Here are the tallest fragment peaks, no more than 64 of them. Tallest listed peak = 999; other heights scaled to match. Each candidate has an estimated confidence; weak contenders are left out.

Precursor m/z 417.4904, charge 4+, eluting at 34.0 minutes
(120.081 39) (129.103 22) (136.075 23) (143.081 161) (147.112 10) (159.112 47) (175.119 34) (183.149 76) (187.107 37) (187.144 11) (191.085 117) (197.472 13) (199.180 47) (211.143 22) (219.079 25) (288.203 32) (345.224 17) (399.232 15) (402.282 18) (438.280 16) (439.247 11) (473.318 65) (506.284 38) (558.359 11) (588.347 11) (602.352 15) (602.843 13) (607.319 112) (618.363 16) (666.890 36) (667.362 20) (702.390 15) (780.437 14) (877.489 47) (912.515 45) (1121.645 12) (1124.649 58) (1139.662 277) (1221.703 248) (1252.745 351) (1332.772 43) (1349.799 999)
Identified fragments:
147.11 → y_1 +K
402.28 → y_3 +VR
473.32 → y_4 +A
588.35 → y_5 +D
702.39 → y_6 +N
1139.66 → y_10
1252.75 → y_11 +L
1349.80 → y_12 +P
187.11 → b_2 +VS
129.10 → y_1-18
399.23 → y_7-18^2+
1121.65 → y_10-18
618.36 → y_11-17^2+
1332.77 → y_12-17
666.89 → y_12-17^2+
159.11 → a_2
183.15 → internal PL-28
191.09 → internal SM-28
211.14 → internal PL
219.08 → internal SM
438.28 → internal PLAR
Sequences that fit:
1) VSMPLARPLNDAVRK (99%)
Modified residues: none; Molecular formula: C72H127N23O20S; Calculated monoisotopic mass: 1665.9348 Da; Share of listed intensity explained: 69%; Bonds covered: 9 of 14; Source protein: Tyrosinase copper-binding domain-containing protein (SMACR_07902, A0A8S8ZUY8); Precursor neutral mass: 1665.932 Da

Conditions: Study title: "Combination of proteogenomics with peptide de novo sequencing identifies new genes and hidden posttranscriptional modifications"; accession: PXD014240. The specimen is from Sordaria macrospora. Experimental condition: strain: R19027 (wild type); genotype: wild type; genome: PRJNA391581; material: mycelium; time: 7 days; medium: BMM liquid medium; method: trypsin digestion, pH 8. The peptides come from proteins digested with trypsin.